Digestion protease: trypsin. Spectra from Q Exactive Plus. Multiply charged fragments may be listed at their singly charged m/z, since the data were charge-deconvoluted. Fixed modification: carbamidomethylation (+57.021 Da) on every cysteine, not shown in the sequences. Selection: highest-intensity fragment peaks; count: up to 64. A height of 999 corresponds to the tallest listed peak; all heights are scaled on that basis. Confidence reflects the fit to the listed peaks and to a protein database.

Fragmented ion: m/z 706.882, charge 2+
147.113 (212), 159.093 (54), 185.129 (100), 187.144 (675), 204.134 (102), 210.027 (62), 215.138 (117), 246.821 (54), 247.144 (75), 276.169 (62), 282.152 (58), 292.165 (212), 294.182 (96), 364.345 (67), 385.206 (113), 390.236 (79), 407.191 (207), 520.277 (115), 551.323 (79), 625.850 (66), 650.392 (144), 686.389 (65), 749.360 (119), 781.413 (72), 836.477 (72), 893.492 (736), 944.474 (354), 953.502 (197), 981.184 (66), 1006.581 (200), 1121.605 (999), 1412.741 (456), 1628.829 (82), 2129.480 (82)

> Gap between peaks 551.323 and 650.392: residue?
Peak-to-peak difference 99.069; matches valine (V), residue mass 99.068.

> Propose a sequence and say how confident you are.
1) YKDIGWVSGIFK, probability 99%

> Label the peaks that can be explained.
147.113 y1 +K, 294.182 y2 +F, 551.323 y5 +SGI, 650.392 y6 +V, 836.477 y7 +W, 893.492 y8 +G, 1006.581 y9 +I, 1121.605 y10 +D, 292.165 b2 +YK, 407.191 b3 +D, 520.277 b4 +I, 390.236 y3-NH3, 159.093 imm(W)

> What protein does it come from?
Type IX secretion system protein PorV domain-containing protein (SAMN05444388_101379, A0A1M5GEL9), residues 295 to 306 (not unique: other genes encoding it, 1).

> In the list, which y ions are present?
y1, y2, y5, y6, y7, y8, y9 and y10.

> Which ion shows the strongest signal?
The ion y10 accounts for m/z 1121.605: the last 10 residues (DIGWVSGIFK), charge 1+.

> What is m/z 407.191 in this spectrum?
m/z 407.191 corresponds to b3, i.e. the first 3 residues (YKD), charge 1+.